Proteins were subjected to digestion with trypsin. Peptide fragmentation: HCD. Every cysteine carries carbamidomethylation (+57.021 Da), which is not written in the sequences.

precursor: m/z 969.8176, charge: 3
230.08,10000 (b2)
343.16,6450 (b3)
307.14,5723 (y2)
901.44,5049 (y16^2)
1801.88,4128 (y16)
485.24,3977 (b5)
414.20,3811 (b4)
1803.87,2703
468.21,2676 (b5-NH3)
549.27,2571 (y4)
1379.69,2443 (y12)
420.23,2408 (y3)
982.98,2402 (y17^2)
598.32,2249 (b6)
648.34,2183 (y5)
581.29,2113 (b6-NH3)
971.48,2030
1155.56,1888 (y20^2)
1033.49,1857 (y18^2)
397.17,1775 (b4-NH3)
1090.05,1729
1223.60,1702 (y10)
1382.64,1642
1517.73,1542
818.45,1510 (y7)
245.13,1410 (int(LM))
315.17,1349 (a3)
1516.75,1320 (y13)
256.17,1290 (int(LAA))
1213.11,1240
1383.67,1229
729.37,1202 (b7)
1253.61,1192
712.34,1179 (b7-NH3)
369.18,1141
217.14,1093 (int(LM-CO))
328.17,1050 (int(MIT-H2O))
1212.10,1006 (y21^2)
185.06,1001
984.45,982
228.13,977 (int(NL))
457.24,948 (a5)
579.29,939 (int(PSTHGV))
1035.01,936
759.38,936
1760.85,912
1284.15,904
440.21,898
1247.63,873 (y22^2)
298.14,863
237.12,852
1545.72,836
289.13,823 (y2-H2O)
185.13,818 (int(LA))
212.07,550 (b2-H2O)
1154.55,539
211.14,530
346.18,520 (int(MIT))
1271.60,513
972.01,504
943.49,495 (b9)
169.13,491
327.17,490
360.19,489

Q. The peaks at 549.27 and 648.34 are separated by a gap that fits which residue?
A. The gap equals 99.07 and corresponds to valine (V), which has a residue mass of 99.07.

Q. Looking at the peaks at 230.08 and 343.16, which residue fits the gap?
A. The interval measures 113.08 and matches leucine or isoleucine (L/I), residue mass 113.08.

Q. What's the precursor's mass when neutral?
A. The m/z less the proton mass (1.00728), all multiplied by 3, is 2906.431 Da.

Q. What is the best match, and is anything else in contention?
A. DNLAALMITYPSTHGVFEEGIVEICK, firm

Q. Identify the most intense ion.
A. What appears at m/z 230.08 is b2, namely the first 2 residues (DN), charge 1+.